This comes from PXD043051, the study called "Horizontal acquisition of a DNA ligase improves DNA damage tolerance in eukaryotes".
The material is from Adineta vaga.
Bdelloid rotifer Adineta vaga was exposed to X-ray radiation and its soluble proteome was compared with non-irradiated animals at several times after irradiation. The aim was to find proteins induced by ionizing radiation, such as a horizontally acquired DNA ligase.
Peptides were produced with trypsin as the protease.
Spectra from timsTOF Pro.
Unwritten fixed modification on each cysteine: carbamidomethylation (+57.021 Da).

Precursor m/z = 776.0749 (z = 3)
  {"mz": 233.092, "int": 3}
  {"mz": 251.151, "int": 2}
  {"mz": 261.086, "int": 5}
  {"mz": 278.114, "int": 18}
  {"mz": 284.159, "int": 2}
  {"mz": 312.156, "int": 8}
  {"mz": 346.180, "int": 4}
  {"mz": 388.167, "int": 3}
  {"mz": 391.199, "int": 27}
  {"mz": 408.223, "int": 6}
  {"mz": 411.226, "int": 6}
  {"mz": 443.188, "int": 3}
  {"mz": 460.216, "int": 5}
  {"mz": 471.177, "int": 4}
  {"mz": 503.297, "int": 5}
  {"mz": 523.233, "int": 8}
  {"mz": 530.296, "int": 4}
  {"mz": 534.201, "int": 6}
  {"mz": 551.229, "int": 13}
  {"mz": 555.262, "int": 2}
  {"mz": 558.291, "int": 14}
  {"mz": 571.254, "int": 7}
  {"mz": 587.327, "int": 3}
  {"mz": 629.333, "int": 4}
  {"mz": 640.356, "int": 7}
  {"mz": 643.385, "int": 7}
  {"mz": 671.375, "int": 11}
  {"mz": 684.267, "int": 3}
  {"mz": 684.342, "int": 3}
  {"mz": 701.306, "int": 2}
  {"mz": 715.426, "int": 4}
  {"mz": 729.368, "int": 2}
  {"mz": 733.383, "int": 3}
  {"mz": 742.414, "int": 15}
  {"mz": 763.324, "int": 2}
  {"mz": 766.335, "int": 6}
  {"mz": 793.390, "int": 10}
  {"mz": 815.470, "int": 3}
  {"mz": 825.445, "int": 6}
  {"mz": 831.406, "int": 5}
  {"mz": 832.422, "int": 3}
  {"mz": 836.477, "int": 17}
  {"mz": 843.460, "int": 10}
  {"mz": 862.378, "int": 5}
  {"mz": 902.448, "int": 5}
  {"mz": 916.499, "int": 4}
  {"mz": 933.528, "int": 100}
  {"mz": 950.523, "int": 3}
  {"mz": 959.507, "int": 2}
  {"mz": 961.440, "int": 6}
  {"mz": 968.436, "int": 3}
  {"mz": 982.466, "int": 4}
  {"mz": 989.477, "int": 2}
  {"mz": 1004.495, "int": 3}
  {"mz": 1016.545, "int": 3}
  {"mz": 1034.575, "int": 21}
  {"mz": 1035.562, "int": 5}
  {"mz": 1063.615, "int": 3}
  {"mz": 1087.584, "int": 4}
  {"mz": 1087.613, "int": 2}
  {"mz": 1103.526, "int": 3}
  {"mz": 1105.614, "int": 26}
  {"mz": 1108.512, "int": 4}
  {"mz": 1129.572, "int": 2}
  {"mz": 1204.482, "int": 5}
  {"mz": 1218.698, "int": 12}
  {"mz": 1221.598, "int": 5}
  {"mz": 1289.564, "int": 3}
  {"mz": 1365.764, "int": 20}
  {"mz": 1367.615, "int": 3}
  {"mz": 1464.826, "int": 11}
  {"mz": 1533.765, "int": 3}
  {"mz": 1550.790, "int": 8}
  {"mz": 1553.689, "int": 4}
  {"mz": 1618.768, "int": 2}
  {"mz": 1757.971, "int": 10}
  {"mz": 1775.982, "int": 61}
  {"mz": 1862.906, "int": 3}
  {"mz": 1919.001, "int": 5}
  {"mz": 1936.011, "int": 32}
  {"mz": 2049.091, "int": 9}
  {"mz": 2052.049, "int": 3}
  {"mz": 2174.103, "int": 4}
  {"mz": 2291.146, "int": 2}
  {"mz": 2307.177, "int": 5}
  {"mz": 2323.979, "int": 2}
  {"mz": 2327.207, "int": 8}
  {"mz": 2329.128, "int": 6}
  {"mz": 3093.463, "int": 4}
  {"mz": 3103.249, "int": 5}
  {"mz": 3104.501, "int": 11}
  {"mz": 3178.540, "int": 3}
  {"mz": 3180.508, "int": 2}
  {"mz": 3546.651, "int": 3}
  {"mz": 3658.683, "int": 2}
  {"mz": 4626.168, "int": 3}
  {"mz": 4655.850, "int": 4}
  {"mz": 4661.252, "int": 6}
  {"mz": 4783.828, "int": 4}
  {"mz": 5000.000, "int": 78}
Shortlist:
- YNLCPDVVFLATPPVHGSIAR (prob. 99%)
Modified residues: only the fixed ones
Molecular formula: C106H164N28O29S
Precursor mass error: +3.8 ppm
Cleavages seen: 12 of 20
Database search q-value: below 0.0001
Precursor neutral mass: 2325.203 Da
Fragment ions: 261.086 is b2-NH3, 278.114 is b2, 312.156 is int. PDV, 388.167 is int. NLC, 391.199 is b3, 411.226 is int. PDVV, 503.297 is y5, 523.233 is a4, 534.201 is b4-NH3, 551.229 is b4, 558.291 is int. PDVVF, 640.356 is y6, 671.375 is int. PDVVFL, 836.477 is y8, 862.378 is b7, 916.499 is y9-NH3, 933.528 is y9, 959.507 is y18-H2O^2+, 961.440 is b8, 1034.575 is y10, 1105.614 is y11, 1108.512 is b9, 1218.698 is y12, 1221.598 is b10, 1365.764 is y13, 1464.826 is y14, 1757.971 is y17-H2O, 1775.982 is y17, 1919.001 is y18-NH3, 1936.011 is y18, 2049.091 is y19